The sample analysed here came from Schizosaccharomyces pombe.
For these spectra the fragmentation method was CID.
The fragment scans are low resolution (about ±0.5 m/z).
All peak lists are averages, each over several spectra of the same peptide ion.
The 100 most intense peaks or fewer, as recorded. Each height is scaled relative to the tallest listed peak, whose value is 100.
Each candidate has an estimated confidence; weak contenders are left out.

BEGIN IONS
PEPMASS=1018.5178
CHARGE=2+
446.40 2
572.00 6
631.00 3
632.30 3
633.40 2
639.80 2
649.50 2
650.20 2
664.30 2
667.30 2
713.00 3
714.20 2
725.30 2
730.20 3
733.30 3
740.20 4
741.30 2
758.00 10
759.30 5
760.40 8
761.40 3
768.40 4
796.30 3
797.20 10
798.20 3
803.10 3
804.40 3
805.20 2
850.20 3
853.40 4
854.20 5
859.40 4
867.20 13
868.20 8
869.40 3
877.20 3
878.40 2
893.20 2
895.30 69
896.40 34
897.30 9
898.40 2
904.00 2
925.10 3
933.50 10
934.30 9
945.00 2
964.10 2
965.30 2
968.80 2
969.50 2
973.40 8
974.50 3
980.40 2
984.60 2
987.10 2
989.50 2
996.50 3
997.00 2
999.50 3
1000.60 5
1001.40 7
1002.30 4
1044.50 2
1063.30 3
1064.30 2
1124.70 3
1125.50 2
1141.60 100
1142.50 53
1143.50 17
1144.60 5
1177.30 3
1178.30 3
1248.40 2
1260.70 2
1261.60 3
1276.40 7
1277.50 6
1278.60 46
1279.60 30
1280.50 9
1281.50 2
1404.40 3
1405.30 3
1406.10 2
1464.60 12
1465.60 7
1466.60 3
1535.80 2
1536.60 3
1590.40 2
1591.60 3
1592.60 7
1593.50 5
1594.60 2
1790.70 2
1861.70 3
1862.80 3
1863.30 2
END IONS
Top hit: VAC[Carbamidomethyl]IGAWHPANVQWTVAR
Reliability: high
Theoretical neutral mass: 2035.0210 Da
Backbone bonds with an ion: 14 of 17
Assignments:
* 632.30 = y5
* 639.80 = y11(2+)
* 730.20 = a7
* 740.20 = b7-18
* 741.30 = b7-18 isotope
* 758.00 = b7
* 760.40 = y6
* 761.40 = y6 isotope
* 768.40 = y13(2+)
* 797.20 = y14(2+)
* 853.40 = y15(2+)
* 859.40 = y7
* 867.20 = a8
* 877.20 = b8-18
* 895.30 = b8
* 896.40 = b8 isotope
* 933.50 = y16(2+)
* 973.40 = y8
* 974.50 = y8 isotope
* 1044.50 = y9
* 1063.30 = b10
* 1064.30 = b10 isotope
* 1141.60 = y10
* 1142.50 = y10 isotope
* 1177.30 = b11
* 1178.30 = b11 isotope
* 1261.60 = y11-17
* 1276.40 = b12
* 1277.50 = b12 isotope
* 1278.60 = y11
* 1279.60 = y11 isotope
* 1464.60 = y12
* 1465.60 = y12 isotope
* 1535.80 = y13
* 1592.60 = y14
* 1593.50 = y14 isotope
* 1790.70 = b16
* 1861.70 = b17
* 1862.80 = b17 isotope